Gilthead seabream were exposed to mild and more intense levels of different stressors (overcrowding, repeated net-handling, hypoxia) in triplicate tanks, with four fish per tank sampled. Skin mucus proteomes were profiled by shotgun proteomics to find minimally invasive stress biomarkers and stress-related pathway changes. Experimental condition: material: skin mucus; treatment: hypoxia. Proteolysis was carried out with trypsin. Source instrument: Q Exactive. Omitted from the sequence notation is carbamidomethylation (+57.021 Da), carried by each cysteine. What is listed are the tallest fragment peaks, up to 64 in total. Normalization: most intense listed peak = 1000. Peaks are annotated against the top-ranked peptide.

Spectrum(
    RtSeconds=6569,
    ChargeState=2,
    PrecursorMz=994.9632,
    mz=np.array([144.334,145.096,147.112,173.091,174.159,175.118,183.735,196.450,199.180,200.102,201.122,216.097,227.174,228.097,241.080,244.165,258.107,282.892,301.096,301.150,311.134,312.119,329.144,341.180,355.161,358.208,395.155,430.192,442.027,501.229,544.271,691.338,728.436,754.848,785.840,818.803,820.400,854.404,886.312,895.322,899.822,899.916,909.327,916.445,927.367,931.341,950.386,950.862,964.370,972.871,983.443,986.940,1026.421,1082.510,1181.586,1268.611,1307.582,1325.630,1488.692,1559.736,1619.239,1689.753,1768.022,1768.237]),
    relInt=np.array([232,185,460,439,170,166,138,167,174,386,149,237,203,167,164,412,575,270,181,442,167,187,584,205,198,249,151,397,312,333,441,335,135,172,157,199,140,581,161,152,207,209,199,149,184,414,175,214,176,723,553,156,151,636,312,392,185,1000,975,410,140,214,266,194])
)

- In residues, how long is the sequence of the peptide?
  It has 18 residues.

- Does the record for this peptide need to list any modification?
  No modifications to list.

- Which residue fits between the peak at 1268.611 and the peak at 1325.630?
  The gap equals 57.019 and corresponds to glycine (G), which has a residue mass of 57.021.

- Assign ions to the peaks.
  147.11 (y(1) +K); 244.17 (y(2) +P); 358.21 (y(3) +N); 544.27 (y(5) +GE); 691.34 (y(6) +F); 854.40 (y(7) +Y); 983.44 (y(8) +E); 1082.51 (y(9) +V); 1181.59 (y(10) +V); 1268.61 (y(11) +S); 1325.63 (y(12) +G); 1488.69 (y(13) +Y); 1559.74 (y(14) +A); 173.09 (b(2) +TA); 301.15 (b(3) +Q); 430.19 (b(4) +E); 501.23 (b(5) +A); 341.18 (y(3)-NH3); 899.92 (y(16)-H2O++); 145.10 (a(2)); 200.10 (int(AQ)); 258.11 (int(QE)); 311.13 (int(AQE-H2O)); 329.14 (int(AQE))

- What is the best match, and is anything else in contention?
  1) TAQEAYGSVVEYFGENPK | 99%

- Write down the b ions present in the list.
  b2, b3, b4 and b5.

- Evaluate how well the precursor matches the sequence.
  -2.3 ppm, based on a calculated m/z of 994.9654.

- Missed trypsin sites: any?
  Missed sites: 0.

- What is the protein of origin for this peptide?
  Formin like 1 (FMNL1, A0A671Y8J1), residues 911 to 928.